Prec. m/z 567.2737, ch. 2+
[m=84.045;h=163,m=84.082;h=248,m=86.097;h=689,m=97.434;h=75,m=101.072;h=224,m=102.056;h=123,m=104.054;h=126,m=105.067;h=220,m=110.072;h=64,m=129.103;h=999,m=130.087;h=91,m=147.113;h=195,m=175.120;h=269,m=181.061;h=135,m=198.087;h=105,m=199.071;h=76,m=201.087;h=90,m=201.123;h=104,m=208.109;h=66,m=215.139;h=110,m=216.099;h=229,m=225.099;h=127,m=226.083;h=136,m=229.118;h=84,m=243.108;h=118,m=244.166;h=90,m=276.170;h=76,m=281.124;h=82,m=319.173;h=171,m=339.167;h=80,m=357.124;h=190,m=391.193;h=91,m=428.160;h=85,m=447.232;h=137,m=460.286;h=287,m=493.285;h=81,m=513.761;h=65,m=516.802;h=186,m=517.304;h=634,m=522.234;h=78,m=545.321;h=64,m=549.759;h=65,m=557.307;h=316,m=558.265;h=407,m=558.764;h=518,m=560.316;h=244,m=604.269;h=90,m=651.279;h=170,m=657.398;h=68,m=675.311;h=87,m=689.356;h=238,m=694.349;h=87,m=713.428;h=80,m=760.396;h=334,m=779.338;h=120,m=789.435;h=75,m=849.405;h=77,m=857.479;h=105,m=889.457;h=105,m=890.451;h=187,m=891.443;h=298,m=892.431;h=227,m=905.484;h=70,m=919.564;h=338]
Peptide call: QNMAELQGSR, 0.99
Modifications: none; Calculated monoisotopic mass: 1132.5295 Da; Error: +2.9 ppm; Intensity explained: 40%; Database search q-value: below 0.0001; Order not fixed by the main ion series: Q1-N2, G8-S9
Peak annotations:
[m=84.045;h=163 imm(E-H2O),m=84.082;h=248 unknown,m=86.097;h=689 imm(L/I),m=97.434;h=75 unknown,m=101.072;h=224 a1,m=102.056;h=123 imm(E),m=104.054;h=126 imm(M),m=105.067;h=220 unknown,m=110.072;h=64 unknown,m=129.103;h=999 unknown,m=130.087;h=91 unknown,m=147.113;h=195 unknown,m=175.120;h=269 y1,m=181.061;h=135 unknown,m=198.087;h=105 unknown,m=199.071;h=76 unknown,m=201.087;h=90 unknown,m=201.123;h=104 unknown,m=208.109;h=66 unknown,m=215.139;h=110 unknown,m=216.099;h=229 unknown,m=225.099;h=127 b2-H2O,m=226.083;h=136 b2-NH3,m=229.118;h=84 unknown,m=243.108;h=118 b2,m=244.166;h=90 unknown,m=276.170;h=76 unknown,m=281.124;h=82 unknown,m=319.173;h=171 y3,m=339.167;h=80 unknown,m=357.124;h=190 b3-NH3,m=391.193;h=91 unknown,m=428.160;h=85 b4-NH3,m=447.232;h=137 y4,m=460.286;h=287 unknown,m=493.285;h=81 unknown,m=513.761;h=65 unknown,m=516.802;h=186 unknown,m=517.304;h=634 unknown,m=522.234;h=78 unknown,m=545.321;h=64 unknown,m=549.759;h=65 unknown,m=557.307;h=316 unknown,m=558.265;h=407 precursor-H2O++,m=558.764;h=518 precursor-NH3++,m=560.316;h=244 y5,m=604.269;h=90 unknown,m=651.279;h=170 unknown,m=657.398;h=68 unknown,m=675.311;h=87 unknown,m=689.356;h=238 y6,m=694.349;h=87 unknown,m=713.428;h=80 unknown,m=760.396;h=334 y7,m=779.338;h=120 unknown,m=789.435;h=75 unknown,m=849.405;h=77 unknown,m=857.479;h=105 unknown,m=889.457;h=105 unknown,m=890.451;h=187 unknown,m=891.443;h=298 y8,m=892.431;h=227 unknown,m=905.484;h=70 unknown,m=919.564;h=338 unknown]
Apparently also in the isolation window: QNLQEMSER (2+, m/z 567.76): y3 391.193, y4 522.234, y5 651.279, y6 779.338

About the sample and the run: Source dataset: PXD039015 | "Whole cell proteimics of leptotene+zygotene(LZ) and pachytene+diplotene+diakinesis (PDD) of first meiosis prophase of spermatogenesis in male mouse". Source organism: Mus musculus. Proteins were subjected to digestion with trypsin. How were the spectra acquired? On Q Exactive Plus, using HCD.